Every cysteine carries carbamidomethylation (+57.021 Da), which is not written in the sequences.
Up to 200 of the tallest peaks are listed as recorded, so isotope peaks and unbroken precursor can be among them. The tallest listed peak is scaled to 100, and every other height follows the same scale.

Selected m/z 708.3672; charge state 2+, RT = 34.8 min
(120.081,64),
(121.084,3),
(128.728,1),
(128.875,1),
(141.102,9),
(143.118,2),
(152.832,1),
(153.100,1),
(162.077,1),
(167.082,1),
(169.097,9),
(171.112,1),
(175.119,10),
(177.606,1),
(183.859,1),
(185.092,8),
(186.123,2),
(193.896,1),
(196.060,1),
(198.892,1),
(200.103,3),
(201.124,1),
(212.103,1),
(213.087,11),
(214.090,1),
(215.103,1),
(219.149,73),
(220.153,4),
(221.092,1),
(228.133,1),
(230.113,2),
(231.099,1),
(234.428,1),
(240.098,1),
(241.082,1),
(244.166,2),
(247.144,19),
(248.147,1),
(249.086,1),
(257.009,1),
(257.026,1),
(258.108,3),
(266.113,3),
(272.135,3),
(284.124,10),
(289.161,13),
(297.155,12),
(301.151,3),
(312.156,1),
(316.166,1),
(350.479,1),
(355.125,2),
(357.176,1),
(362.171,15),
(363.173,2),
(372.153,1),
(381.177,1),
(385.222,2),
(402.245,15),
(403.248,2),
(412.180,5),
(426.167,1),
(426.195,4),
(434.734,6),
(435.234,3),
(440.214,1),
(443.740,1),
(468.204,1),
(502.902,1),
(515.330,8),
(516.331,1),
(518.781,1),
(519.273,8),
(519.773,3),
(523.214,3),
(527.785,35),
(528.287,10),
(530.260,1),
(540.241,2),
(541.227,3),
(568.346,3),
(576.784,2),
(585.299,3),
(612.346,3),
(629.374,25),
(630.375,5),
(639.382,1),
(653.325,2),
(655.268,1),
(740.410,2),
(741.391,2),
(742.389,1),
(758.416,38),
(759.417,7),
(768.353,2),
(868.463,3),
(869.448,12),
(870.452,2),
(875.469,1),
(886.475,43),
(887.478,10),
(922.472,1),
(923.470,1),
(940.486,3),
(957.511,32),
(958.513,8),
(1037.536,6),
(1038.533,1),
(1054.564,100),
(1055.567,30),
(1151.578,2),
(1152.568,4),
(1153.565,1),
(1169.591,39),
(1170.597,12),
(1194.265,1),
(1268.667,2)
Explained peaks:
175.119 y1 +R
289.161 y2 +N
402.245 y3 +I
515.330 y4 +I
629.374 y5 +N
758.416 y6 +E
886.475 y7 +Q
443.740 y7^2
957.511 y8 +A
1054.564 y9 +P
527.785 y9^2
1169.591 y10 +D
585.299 y10^2
1268.667 y11 +V
247.144 b2 +FV
362.171 b3 +D
530.260 b5 +PA
272.135 y2-17
385.222 y3-17
612.346 y5-17
740.410 y6-18
741.391 y6-17
868.463 y7-18
869.448 y7-17
434.734 y7-18^2
940.486 y8-17
1037.536 y9-17
518.781 y9-18^2
519.273 y9-17^2
1151.578 y10-18
1152.568 y10-17
576.784 y10-17^2
219.149 a2
141.102 PA-28 internal
169.097 PA internal
185.092 DP-28 internal
200.103 AQ internal
213.087 DP internal
215.103 VD internal
228.133 NI internal
230.113 QE-28 internal
240.098 QE-18 internal
258.108 QE internal
284.124 DPA internal
297.155 PAQ internal
312.156 VDP internal
357.176 ENI internal
372.153 QEN internal
412.180 DPAQ internal
426.195 PAQE internal
540.241 PAQEN internal
653.325 PAQENI internal
120.081 Imm-F
121.084 Imm-F M+1
214.090 DP internal M+1
220.153 a2 M+1
248.147 b2 M+1
363.173 b3 M+1
403.248 y3 M+1
435.234 y7-18^2 M+1
516.331 y4 M+1
519.773 y9-17^2 M+1
528.287 y9^2 M+1
630.375 y5 M+1
742.389 y6-17 M+1
759.417 y6 M+1
870.452 y7-17 M+1
887.478 y7 M+1
958.513 y8 M+1
1038.533 y9-17 M+1
1055.567 y9 M+1
1153.565 y10-17 M+1
1170.597 y10 M+1
Likeliest peptide: FVDPAQENIINR
Confidence: 50%
Competing matches: FVDPAQENLINR (prob. 50%)

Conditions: For digestion, trypsin was used. Mass spectrometer: Orbitrap Fusion.